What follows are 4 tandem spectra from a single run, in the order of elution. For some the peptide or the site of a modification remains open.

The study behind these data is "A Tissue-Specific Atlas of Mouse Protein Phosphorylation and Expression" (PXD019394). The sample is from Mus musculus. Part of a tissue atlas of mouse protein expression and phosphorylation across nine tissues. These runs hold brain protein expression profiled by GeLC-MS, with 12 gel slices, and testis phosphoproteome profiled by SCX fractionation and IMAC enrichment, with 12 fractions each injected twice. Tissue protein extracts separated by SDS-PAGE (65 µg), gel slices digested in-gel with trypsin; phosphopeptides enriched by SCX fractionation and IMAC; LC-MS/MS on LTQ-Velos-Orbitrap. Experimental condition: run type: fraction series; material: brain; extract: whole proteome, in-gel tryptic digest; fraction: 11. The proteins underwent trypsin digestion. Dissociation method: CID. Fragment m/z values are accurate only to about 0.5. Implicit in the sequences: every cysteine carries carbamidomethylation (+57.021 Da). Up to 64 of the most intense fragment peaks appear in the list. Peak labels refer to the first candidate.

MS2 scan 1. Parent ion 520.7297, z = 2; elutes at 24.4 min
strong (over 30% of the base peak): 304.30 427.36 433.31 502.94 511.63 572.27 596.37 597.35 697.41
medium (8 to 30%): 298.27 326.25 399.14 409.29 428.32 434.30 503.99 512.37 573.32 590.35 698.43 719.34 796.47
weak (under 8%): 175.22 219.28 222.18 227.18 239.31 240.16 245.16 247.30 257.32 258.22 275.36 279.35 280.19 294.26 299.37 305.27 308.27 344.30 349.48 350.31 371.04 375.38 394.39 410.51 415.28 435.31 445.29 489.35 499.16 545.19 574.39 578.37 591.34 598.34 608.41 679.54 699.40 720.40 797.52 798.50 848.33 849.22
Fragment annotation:
m/z 175.22: y1 +R
m/z 304.30: y2 +E
m/z 433.31: y3 +E
m/z 596.37: y4 +Y
m/z 445.29: b4
m/z 608.41: b5 +Y
m/z 415.28: y3-H2O
m/z 578.37: y4-H2O
m/z 427.36: b4-H2O
m/z 590.35: b5-H2O
m/z 719.34: b6-H2O
m/z 848.33: b7-H2O
m/z 511.63: prec-H2O^2+
m/z 428.32: b4-H2O iso1
m/z 434.30: y3 iso1
m/z 591.34: b5-H2O iso1
m/z 597.35: y4 iso1
m/z 720.40: b6-H2O iso1
m/z 849.22: b7-H2O iso1
Sequence: ELSDYEER
P(correct): 80%
Competing matches: another sequence or form (20%)

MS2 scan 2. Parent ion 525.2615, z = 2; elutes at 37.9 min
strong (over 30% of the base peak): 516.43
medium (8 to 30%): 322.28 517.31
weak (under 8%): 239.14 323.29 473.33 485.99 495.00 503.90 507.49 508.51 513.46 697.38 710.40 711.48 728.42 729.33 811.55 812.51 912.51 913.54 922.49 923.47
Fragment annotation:
m/z 322.28: y2 +FR
m/z 697.38: y5 +FVE
m/z 811.55: y6 +N
m/z 912.51: y7 +T
m/z 239.14: b2 +HT
m/z 728.42: b6
m/z 710.40: b6-H2O
m/z 516.43: prec-H2O^2+
m/z 729.33: b6 iso1
m/z 812.51: y6 iso1
m/z 913.54: y7 iso1
Sequence: HTNFVEFR
P(correct): 80%
Competing matches: another sequence or form (20%)

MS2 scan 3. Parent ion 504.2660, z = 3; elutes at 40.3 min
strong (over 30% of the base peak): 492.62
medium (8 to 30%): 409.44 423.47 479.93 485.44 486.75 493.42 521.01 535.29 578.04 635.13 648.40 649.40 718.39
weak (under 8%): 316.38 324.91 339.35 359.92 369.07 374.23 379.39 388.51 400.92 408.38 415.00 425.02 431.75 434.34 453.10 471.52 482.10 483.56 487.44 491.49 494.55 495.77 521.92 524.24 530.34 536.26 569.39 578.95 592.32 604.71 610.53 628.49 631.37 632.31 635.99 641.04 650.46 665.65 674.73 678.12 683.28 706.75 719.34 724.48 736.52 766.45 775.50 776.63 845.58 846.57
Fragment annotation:
m/z 736.52: y7
m/z 492.62: y9^2+ +TF
m/z 628.49: b6
m/z 775.50: b7 +F
m/z 631.37: y6-H2O
m/z 718.39: y7-H2O
m/z 632.31: y6-H2O iso1
m/z 719.34: y7-H2O iso1
m/z 776.63: b7 iso1
Sequence: KGVLETFSGTETNK
P(correct): 45%
Competing matches: another sequence or form (55%)

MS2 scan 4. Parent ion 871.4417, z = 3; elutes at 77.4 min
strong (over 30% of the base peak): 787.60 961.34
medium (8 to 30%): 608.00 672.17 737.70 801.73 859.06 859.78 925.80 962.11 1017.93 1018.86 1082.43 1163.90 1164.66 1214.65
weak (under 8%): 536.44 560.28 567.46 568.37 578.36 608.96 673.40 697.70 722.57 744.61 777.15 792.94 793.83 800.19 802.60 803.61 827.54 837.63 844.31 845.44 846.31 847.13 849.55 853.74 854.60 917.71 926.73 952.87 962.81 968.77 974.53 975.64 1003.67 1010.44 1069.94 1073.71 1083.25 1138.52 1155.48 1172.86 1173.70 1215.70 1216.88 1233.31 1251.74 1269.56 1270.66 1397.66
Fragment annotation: -
Sequence: unidentified